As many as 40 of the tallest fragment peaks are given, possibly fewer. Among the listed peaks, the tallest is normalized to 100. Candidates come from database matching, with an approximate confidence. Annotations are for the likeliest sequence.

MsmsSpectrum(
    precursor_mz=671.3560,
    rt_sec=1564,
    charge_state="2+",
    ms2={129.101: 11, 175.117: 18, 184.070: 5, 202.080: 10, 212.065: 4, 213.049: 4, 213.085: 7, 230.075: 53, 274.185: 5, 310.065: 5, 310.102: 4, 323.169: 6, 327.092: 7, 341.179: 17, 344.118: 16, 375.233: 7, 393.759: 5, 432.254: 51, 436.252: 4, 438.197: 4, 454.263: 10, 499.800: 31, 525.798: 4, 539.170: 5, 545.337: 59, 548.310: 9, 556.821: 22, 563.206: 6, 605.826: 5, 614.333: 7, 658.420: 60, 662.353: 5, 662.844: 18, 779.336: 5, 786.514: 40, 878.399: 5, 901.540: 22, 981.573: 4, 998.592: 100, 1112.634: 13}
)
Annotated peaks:
y1 175.117
a2 202.080
b2-H2O 212.065
b2-NH3 213.049
internal-PD 213.085
b2 230.075
y2 274.185
b3-NH3 327.092
internal-PDK 341.179
b3 344.118
y3 375.233
y7 2+ 393.759
y4 432.254
internal-PDKL 454.263
y9 2+ 499.800
b5-NH3 539.170
y5 545.337
y10-NH3 2+ 548.310
y10 2+ 556.821
y11-NH3 2+ 605.826
y11 2+ 614.333
y6 658.420
precursor-H2O 2+ 662.353
precursor-NH3 2+ 662.844
y7 786.514
y8 901.540
y9-NH3 981.573
y9 998.592
y10 1112.634
Suggested sequence: NDNPDKLIGTVR (very high, 99%)
Formula: C56H96N18O20 | Calculated mass: 1340.7048 Da | Matched intensity: 91% | From protein: histidine kinase (Fjoh_4842, A5FAC0) | Observed mass: 1340.697 Da | Stretches of unproven order: none

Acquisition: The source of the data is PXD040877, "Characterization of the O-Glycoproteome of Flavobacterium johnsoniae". Sample species: Flavobacterium johnsoniae UW101. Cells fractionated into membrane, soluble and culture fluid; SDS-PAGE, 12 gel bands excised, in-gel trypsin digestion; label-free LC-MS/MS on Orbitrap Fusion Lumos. Recorded for this sample: strain: UW101; material: soluble fraction; extract: SDS-PAGE gel bands, trypsin digest. Enzymatic digestion was performed using trypsin. Measurements were performed with Orbitrap Fusion Lumos as the instrument.